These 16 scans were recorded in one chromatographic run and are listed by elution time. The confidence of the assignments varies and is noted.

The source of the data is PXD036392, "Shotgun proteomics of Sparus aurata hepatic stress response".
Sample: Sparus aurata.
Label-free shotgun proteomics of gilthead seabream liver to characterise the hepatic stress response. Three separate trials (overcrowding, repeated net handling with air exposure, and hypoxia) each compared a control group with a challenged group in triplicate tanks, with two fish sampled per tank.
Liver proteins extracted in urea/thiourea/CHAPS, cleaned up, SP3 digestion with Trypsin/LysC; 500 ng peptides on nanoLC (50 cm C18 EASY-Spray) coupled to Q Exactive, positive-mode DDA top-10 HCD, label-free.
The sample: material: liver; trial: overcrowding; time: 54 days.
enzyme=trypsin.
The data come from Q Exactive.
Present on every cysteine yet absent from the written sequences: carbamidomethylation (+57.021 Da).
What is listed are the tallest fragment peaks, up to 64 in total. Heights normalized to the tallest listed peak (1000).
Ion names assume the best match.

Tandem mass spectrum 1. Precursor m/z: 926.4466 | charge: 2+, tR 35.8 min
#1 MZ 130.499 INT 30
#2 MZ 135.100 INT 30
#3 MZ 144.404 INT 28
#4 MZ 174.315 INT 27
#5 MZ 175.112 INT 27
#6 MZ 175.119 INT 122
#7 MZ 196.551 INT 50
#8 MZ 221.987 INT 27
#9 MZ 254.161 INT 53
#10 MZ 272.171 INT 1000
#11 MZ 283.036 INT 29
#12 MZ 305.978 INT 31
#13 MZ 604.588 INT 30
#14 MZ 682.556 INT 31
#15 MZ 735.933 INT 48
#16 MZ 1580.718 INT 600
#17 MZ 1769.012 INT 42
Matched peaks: [(175.119, "y(1) +R"), (272.171, "y(2) +P"), (1580.718, "b(16)"), (254.161, "y(2)-18")]
Likeliest peptide: FSTVAGESGSADTVRDPR, uncertain, 60% / another sequence or form, uncertain, 40%

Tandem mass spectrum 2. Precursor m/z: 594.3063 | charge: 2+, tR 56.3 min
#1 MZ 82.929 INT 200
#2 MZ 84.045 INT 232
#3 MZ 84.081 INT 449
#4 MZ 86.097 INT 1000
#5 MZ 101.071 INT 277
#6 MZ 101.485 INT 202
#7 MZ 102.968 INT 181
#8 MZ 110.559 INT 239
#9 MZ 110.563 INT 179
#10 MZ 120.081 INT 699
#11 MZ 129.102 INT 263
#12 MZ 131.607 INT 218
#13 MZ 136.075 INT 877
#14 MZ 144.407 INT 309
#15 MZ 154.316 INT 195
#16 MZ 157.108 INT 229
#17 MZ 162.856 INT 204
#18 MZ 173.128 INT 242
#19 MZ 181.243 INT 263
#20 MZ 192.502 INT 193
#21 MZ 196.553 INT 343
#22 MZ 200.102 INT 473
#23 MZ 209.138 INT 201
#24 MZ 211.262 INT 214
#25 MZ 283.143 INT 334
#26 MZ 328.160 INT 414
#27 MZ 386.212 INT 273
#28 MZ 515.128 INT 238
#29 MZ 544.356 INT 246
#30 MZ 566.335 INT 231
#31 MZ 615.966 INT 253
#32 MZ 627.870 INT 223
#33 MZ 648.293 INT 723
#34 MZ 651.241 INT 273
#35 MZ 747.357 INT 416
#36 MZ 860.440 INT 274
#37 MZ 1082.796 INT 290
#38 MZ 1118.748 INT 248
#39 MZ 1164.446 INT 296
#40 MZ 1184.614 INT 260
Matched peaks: [(386.212, "y(3) +PNR"), (648.293, "y(5) +MM"), (747.357, "y(6) +V"), (860.440, "y(7) +L"), (200.102, "b(2) +AQ"), (328.160, "b(3) +Q"), (157.108, "y(1)-18"), (84.045, "imm(Q-17)"), (86.097, "imm(L/I)"), (101.071, "imm(Q)")]
Likeliest peptide: AQQLVMMPNR, secure, 99%

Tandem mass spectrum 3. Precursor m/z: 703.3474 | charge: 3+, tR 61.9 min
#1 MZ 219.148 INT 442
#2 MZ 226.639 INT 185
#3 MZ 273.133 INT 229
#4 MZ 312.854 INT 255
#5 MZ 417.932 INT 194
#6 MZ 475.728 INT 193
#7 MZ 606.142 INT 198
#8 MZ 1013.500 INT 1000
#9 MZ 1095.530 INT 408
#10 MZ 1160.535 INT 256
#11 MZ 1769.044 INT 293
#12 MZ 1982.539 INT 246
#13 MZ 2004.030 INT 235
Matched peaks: [(1013.500, "y(10)"), (1095.530, "b(9)"), (475.728, "b(8)-17^2+"), (273.133, "a(2)")]
Likeliest peptide: NWLRDPNAQPGDAGEQAIR, uncertain, 60% / another sequence or form, uncertain, 40%

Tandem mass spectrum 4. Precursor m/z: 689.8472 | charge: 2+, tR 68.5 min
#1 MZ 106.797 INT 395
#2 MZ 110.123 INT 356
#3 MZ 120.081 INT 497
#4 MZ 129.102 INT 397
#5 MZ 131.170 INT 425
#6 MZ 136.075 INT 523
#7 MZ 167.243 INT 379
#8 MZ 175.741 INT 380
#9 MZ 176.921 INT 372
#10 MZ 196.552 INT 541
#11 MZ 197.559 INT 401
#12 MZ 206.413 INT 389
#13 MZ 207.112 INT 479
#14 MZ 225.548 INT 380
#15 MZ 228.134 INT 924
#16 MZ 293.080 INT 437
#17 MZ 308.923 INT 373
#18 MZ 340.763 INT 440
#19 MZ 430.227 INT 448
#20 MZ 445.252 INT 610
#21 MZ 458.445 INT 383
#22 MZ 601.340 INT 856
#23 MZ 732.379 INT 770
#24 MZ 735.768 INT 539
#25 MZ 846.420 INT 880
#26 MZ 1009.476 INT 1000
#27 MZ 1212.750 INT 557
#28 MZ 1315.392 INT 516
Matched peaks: [(445.252, "y(4)"), (601.340, "y(6) +GV"), (732.379, "y(7) +M"), (846.420, "y(8) +N"), (1009.476, "y(9) +Y"), (228.134, "b(3) +GGI"), (136.075, "imm(Y)")]
Likeliest peptide: GGIAAYNMGVGNVR, probable, 90%

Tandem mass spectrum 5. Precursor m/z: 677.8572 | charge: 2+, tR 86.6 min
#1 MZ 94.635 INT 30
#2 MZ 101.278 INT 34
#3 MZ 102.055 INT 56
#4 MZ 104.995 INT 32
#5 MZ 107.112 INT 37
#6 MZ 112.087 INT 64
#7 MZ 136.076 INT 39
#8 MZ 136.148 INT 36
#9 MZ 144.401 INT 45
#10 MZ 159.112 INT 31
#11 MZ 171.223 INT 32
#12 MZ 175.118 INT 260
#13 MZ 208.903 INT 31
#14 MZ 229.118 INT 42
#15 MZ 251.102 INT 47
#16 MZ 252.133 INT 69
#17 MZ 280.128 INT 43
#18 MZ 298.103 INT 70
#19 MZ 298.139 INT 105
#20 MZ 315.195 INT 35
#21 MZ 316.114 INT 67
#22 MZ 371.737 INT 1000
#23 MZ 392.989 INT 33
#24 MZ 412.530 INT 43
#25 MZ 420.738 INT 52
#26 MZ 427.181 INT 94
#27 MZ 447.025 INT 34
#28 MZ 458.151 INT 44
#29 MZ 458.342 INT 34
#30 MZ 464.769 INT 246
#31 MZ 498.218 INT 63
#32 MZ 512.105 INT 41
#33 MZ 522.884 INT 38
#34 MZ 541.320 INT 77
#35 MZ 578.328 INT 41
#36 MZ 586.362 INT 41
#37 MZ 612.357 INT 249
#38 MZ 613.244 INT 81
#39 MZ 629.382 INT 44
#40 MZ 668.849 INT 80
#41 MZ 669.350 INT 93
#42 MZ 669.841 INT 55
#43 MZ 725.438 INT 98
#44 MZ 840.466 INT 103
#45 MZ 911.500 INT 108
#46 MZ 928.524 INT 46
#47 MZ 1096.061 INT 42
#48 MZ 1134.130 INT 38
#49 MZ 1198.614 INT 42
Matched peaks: [(175.118, "y(1) +R"), (629.382, "y(5)"), (371.737, "y(6)^2+ +I"), (928.524, "y(8) +AD"), (464.769, "y(8)^2+"), (298.139, "b(3) +(pyro)-QSV"), (427.181, "b(4) +E"), (498.218, "b(5) +A"), (613.244, "b(6) +D"), (541.320, "y(4)-17"), (612.357, "y(5)-17"), (725.438, "y(6)-17"), (840.466, "y(7)-17"), (420.738, "y(7)-17^2+"), (911.500, "y(8)-17"), (280.128, "b(3)-18"), (668.849, "p-18^2+"), (229.118, "internal VE"), (298.103, "internal EAD-18"), (316.114, "internal EAD"), (102.055, "imm(E)"), (112.087, "imm(R-17)"), (669.350, "p-18^2+ M+1")]
Likeliest peptide: (pyro)-QSVEADIANLRR, secure, 99%

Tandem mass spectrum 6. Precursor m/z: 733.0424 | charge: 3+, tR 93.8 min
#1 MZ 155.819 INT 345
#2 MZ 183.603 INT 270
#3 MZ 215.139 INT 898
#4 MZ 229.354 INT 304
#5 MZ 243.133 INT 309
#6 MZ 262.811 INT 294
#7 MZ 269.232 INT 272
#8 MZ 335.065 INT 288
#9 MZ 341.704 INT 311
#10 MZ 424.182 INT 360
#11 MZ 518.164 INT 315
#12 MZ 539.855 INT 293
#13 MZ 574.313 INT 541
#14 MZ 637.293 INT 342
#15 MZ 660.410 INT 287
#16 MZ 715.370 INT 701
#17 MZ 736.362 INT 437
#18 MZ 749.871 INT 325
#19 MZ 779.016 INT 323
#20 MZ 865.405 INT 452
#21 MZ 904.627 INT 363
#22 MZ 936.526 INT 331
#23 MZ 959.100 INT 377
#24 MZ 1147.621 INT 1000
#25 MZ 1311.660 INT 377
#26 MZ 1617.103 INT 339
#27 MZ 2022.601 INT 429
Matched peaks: [(936.526, "y(8)"), (1147.621, "y(10) +PN"), (574.313, "y(10)^2+"), (243.133, "b(2) +EL"), (215.139, "a(2)")]
Likeliest peptide: ELLTEAETYPNTTLNFGRK, uncertain, 60% / another sequence or form, uncertain, 40%

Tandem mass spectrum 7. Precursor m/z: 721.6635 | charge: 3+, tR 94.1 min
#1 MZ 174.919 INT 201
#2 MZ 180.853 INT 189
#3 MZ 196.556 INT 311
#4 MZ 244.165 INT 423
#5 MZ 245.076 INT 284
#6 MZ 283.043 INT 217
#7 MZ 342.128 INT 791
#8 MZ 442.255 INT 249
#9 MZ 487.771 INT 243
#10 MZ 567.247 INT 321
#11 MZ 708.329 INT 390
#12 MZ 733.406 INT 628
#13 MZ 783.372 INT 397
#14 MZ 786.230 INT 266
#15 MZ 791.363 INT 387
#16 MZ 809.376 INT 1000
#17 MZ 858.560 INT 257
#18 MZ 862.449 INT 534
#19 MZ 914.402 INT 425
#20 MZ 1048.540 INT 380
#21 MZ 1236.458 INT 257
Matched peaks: [(244.165, "y(2) +PK"), (783.372, "y(7)"), (914.402, "y(8) +M"), (708.329, "b(7)"), (809.376, "b(8) +T"), (791.363, "b(8)-18"), (342.128, "internal PED")]
Likeliest peptide: AAHGEEITPEDVMSAAM(ox)YPK, probable, 90%

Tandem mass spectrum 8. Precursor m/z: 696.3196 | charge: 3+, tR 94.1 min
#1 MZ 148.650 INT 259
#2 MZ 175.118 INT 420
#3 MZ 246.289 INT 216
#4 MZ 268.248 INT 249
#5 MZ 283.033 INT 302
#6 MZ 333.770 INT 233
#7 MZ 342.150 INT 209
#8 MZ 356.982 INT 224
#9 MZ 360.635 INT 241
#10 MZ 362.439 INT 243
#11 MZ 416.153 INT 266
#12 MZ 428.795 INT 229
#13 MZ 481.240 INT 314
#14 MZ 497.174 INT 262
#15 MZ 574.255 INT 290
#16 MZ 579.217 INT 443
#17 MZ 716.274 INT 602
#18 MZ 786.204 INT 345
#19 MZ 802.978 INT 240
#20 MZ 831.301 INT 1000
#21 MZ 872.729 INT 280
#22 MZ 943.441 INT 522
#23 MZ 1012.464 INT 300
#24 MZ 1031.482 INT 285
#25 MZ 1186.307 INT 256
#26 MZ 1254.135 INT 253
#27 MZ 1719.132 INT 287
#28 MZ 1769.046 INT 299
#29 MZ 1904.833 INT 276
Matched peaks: [(175.118, "y(1) +R"), (579.217, "y(4) +CED"), (716.274, "y(5) +H"), (831.301, "y(6) +D"), (416.153, "y(6)^2+"), (943.441, "b(8)"), (1012.464, "b(9)-18")]
Likeliest peptide: DNIRDITDSLIDHCEDR, probable, 90%

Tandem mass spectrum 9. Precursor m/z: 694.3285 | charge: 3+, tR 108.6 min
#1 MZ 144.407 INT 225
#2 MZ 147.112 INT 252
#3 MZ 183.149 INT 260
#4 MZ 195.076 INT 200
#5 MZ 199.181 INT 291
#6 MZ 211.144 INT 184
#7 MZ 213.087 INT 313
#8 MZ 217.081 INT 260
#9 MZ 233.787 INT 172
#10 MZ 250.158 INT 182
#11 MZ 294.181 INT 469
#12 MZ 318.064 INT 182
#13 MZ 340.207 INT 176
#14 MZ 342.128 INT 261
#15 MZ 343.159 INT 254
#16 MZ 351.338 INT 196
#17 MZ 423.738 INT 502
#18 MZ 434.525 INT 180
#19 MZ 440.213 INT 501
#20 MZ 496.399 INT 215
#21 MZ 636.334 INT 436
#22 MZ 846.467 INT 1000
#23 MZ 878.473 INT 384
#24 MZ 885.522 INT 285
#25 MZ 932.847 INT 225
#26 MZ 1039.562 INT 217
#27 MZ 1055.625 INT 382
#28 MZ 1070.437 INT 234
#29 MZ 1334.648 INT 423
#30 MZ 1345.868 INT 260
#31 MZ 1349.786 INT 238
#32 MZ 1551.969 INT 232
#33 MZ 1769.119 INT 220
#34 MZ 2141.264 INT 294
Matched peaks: [(147.112, "y(1) +K"), (294.181, "y(2) +F"), (636.334, "y(5) +NDI"), (846.467, "y(7) +PI"), (423.738, "y(7)^2+"), (1334.648, "y(11)"), (213.087, "b(2)-18"), (342.128, "internal PDE"), (343.159, "internal IND"), (440.213, "internal PIND")]
Likeliest peptide: ETSGDEKPDEFPINDIFK, probable, 90%

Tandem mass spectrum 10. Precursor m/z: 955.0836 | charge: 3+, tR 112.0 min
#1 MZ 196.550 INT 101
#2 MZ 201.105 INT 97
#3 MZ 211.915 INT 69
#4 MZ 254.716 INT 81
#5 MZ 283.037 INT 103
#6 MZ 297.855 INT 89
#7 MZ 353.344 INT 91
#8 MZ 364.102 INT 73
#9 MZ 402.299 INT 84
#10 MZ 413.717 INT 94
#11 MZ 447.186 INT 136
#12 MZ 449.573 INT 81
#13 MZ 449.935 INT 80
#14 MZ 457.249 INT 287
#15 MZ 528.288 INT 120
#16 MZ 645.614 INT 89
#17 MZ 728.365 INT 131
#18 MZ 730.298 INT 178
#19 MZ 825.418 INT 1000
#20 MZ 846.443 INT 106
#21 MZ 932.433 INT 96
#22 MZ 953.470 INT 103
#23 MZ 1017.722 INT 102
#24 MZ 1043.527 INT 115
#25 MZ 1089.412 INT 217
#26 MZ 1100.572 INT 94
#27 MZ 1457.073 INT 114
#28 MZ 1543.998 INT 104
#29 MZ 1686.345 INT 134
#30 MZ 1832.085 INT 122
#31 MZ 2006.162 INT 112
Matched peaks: [(457.249, "y(4)"), (528.288, "y(5) +A"), (728.365, "y(7) +AE"), (825.418, "y(8) +P"), (953.470, "y(9) +Q"), (1089.412, "b(11)"), (447.186, "internal PSFD")]
Likeliest peptide: GAQSEMSDPDAPSFDPMFQPAEAPGQR, uncertain, 60% / another sequence or form, uncertain, 40%

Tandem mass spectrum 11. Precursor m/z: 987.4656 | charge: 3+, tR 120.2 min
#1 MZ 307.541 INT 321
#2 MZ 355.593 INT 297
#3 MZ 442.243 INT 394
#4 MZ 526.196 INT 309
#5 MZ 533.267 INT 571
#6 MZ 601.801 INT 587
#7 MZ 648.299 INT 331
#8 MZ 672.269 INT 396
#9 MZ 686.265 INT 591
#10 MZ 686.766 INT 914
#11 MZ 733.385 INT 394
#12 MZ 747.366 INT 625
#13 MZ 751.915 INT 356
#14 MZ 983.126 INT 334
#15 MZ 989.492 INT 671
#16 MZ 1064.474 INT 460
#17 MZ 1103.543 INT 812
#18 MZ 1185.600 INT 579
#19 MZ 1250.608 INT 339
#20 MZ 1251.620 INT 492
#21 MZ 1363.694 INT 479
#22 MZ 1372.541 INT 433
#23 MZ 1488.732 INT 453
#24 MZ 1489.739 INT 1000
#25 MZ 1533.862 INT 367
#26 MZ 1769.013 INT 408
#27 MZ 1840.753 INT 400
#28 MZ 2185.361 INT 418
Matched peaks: [(533.267, "y(5)"), (733.385, "y(7) +SL"), (989.492, "y(10) +NAA"), (1103.543, "y(11) +N"), (1250.608, "y(12) +F"), (1363.694, "y(13) +L"), (686.265, "b(12)^2+"), (686.766, "b(12)^2+ M+1"), (1251.620, "y(12) M+1")]
Likeliest peptide: ASEEAFSEHMDHIILFNNAASLGDVSR, probable, 90%

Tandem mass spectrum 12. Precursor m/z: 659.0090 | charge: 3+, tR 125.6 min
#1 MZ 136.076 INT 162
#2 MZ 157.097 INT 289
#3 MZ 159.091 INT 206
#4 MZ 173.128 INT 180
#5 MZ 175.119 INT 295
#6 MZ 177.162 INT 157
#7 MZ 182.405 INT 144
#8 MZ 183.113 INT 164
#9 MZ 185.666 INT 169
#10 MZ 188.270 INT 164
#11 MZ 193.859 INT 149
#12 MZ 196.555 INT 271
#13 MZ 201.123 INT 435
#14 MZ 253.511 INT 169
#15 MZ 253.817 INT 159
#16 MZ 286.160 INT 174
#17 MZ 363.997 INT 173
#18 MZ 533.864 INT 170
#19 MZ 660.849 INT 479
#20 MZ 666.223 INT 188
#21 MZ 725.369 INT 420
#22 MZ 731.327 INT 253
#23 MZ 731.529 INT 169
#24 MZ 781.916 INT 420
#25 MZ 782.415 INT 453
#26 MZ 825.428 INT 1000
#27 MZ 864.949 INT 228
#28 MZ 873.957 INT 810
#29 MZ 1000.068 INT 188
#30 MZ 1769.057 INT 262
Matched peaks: [(175.119, "y(1) +R"), (660.849, "y(11)^2+"), (725.369, "y(12)^2+ +E"), (781.916, "y(13)^2+ +I"), (825.428, "y(14)^2+ +S"), (873.957, "y(15)^2+ +P"), (864.949, "y(15)-18^2+"), (201.123, "a(2)"), (782.415, "y(13)^2+ M+1")]
Likeliest peptide: EVPSIETLSVEMESLRR, probable, 90%

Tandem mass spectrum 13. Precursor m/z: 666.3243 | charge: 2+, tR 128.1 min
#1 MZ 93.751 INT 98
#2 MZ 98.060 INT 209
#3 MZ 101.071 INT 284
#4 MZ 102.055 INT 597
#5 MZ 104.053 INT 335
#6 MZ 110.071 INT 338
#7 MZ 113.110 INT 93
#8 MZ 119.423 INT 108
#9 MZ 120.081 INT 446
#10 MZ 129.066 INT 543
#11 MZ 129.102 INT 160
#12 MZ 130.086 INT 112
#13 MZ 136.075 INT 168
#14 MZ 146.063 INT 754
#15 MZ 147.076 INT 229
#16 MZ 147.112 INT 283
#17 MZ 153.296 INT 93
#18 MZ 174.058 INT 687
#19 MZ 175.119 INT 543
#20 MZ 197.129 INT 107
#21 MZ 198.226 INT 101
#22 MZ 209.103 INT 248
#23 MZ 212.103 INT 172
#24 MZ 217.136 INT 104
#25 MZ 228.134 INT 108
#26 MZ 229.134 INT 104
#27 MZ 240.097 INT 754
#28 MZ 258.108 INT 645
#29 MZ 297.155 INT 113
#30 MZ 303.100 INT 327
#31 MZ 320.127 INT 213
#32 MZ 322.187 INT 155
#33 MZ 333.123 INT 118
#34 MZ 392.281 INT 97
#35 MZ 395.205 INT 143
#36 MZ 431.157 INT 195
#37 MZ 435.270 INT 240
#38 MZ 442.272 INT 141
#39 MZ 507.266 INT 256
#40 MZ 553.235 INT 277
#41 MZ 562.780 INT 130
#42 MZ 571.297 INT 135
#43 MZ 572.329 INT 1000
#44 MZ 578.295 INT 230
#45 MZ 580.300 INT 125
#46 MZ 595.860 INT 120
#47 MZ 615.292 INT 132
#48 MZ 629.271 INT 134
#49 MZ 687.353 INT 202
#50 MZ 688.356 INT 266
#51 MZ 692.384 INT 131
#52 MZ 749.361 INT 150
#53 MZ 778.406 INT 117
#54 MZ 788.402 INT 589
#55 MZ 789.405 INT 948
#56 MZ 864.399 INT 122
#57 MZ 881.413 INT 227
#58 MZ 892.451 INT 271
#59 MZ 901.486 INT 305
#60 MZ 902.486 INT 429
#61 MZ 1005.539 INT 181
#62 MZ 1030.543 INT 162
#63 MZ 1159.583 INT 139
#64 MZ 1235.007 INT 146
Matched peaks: [(175.119, "y(1) +R"), (322.187, "y(2) +F"), (435.270, "y(3) +L"), (572.329, "y(4) +H"), (687.353, "y(5) +D"), (788.402, "y(6) +T"), (901.486, "y(7) +I"), (174.058, "b(1) +(ac)-M"), (303.100, "b(2) +E"), (431.157, "b(3) +Q"), (146.063, "a(1)"), (101.071, "imm(Q)"), (102.055, "imm(E)"), (104.053, "imm(M)"), (110.071, "imm(H)"), (120.081, "imm(F)")]
Likeliest peptide: (ac)-MEQITDHLFR, secure, 99%

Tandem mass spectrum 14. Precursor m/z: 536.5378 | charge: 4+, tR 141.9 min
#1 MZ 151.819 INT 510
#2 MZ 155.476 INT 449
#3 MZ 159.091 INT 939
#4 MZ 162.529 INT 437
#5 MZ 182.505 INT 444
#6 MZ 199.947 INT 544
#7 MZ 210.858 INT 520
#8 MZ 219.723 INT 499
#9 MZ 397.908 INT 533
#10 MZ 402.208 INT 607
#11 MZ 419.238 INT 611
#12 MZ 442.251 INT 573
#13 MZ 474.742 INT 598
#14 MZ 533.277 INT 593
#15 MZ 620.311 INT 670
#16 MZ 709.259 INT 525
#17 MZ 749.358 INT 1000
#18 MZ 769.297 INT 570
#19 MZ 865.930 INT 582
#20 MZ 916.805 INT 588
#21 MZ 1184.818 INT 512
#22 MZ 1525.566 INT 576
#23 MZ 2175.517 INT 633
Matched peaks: [(419.238, "y(3) +PFR"), (533.277, "y(4) +N"), (620.311, "y(5) +S"), (749.358, "y(6) +E"), (402.208, "y(3)-17"), (159.091, "imm(W)")]
Likeliest peptide: RKDPDLWASVLLESNPFR, uncertain, 60% / another sequence or form, uncertain, 40%

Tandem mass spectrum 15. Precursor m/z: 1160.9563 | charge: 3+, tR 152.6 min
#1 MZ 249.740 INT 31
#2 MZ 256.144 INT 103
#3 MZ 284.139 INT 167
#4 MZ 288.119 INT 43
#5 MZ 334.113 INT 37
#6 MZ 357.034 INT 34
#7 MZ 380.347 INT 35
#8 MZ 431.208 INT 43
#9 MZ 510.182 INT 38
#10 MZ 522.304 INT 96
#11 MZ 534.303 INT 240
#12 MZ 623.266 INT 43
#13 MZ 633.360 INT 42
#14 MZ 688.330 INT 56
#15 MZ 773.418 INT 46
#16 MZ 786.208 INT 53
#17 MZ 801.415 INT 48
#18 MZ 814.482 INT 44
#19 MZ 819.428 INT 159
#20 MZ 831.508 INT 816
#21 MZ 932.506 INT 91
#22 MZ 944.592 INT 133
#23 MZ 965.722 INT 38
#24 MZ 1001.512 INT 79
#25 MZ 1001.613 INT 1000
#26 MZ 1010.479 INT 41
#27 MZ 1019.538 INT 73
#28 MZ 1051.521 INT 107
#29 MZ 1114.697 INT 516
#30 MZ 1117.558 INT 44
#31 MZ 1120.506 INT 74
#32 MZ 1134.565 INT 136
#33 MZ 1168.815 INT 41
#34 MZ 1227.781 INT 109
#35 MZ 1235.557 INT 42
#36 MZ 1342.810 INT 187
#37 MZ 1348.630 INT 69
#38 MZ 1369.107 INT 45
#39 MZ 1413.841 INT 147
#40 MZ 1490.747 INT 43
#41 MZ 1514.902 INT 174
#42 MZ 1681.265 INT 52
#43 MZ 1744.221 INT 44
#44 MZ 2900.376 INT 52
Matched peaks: [(522.304, "y(4)"), (831.508, "y(7) +PLV"), (944.592, "y(8) +L"), (1001.613, "y(9) +G"), (1114.697, "y(10) +L"), (1227.781, "y(11) +I"), (1342.810, "y(12) +D"), (1413.841, "y(13) +A"), (1514.902, "y(14) +T"), (819.428, "b(7)"), (932.506, "b(8) +L"), (1019.538, "b(9) +S"), (1134.565, "b(10) +D"), (688.330, "b(6)-18"), (801.415, "b(7)-18"), (1490.747, "b(13)-17"), (288.119, "internal TAD")]
Likeliest peptide: EGKYDLLLSDPIYSGSDLTADILGLPLVFSLR, probable, 90%

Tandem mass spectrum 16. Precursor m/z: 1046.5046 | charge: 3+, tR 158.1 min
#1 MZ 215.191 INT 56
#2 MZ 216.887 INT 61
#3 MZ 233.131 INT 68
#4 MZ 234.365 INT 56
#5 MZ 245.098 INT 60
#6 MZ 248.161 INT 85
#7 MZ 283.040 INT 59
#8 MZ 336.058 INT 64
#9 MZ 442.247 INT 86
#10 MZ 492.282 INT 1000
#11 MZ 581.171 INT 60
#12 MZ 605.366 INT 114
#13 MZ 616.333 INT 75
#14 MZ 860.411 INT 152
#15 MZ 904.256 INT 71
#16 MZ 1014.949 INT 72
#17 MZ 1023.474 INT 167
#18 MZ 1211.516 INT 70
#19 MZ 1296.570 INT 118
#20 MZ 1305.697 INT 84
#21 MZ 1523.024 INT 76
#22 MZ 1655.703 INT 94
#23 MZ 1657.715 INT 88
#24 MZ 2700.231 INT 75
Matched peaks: [(248.161, "y(2) +TK"), (492.282, "y(4) +PF"), (605.366, "y(5) +L"), (860.411, "b(7)"), (1023.474, "b(8) +Y"), (1296.570, "b(11) +SEG"), (1014.949, "b(17)^2+"), (1305.697, "y(11)-64")]
Likeliest peptide: DRVMINMYSEGLMDLMEMIM(ox)LLPFTK, uncertain, 40% / DRVMINMYSEGLMDLMEM(ox)IMLLPFTK, uncertain, 40% / DRVMINMYSEGLMDLM(ox)EMIMLLPFTK, outside chance, 5% / another sequence or form, outside chance, 15%
The site of the modification is ambiguous.